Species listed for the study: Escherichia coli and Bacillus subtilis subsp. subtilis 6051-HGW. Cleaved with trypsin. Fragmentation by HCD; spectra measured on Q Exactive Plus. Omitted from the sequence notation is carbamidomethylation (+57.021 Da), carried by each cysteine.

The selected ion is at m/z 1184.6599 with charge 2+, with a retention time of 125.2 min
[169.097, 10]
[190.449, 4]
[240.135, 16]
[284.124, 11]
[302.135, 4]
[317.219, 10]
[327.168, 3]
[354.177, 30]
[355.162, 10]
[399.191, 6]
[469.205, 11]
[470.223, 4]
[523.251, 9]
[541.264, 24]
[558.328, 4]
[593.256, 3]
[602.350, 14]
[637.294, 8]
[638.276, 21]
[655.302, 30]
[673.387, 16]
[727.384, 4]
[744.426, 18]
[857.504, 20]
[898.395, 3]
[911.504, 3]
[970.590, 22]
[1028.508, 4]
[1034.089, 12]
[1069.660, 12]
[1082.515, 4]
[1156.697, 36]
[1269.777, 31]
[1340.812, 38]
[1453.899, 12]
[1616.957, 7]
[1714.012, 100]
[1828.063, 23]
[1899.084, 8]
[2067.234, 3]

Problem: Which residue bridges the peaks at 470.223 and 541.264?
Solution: The spacing of 71.041 matches alanine (A), whose residue mass is 71.037.

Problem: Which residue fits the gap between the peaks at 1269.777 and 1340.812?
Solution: Difference 71.035, in line with alanine (A) (residue mass 71.037).

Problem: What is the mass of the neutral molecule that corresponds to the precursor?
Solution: Multiplying (m/z − 1.00728) by 2 gives a neutral mass of 2367.305 Da.

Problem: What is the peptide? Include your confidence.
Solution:
1. SVDPAANPYLALSVLLAAGLDGIK: 99%

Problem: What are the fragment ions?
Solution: y17 = 1714.012 | y14 = 1340.812 | y12 = 1156.697 | y13 = 1269.777 | b7 = 655.302 | int(PAAN) = 354.177 | b6 = 541.264 | y18 = 1828.063 | y10 = 970.590 | b7-NH3 = 638.276 | y9 = 857.504 | y8 = 744.426 | y7 = 673.387 | int(PAA) = 240.135 | y6 = 602.350 | y15 = 1453.899 | y11 = 1069.660 | y21^2+ = 1034.089 | b3-H2O = 284.124 | b2-H2O = 169.097 | int(DPAA) = 355.162 | y3 = 317.219 | b6-H2O = 523.251 | b7-H2O = 637.294 | y19 = 1899.084 | y16 = 1616.957 | b4 = 399.191 | int(PYLAL) = 558.328 | b3 = 302.135 | b10 = 1028.508 | b5 = 470.223 | b11-NH3 = 1082.515 | b9-NH3 = 898.395

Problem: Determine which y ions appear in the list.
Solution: y3, y6, y7, y8, y9, y10, y11, y12, y13, y14, y15, y16, y17, y18, y19 and y21.

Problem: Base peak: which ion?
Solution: That peak, m/z 1714.012, is y17: the last 17 residues (PYLALSVLLAAGLDGIK), charge 1+.